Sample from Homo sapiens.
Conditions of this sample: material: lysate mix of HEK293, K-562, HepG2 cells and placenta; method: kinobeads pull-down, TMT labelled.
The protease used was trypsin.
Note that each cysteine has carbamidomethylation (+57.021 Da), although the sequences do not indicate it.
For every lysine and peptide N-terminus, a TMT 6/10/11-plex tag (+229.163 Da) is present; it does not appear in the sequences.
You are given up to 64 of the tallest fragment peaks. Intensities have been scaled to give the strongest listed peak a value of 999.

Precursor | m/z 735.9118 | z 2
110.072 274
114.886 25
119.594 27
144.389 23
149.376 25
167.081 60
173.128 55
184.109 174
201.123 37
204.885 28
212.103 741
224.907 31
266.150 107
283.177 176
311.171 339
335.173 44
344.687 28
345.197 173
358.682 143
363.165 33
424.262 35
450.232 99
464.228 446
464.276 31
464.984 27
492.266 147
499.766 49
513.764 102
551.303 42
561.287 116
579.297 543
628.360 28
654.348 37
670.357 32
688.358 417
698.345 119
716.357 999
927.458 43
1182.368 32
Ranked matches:
  DFSHPNVLSLL - 0.99
Intensity explained: 82%; Protein match: Hepatocyte growth factor receptor (MET, P08581); Cleavage: one end was not made by the enzyme
Explained peaks:
110.072: imm H
173.128: int. LS-CO
184.109: int. PN-CO
201.123: int. LS
212.103: int. PN
311.171: int. PNV
345.197: b1+
464.228: b6++
464.276: a2+
492.266: b2+
513.764: b7++
551.303: a3+
561.287: b3-H2O+
579.297: b3+
670.357: b10++
688.358: a4+
698.345: b4-H2O+
716.357: b4+
927.458: b6+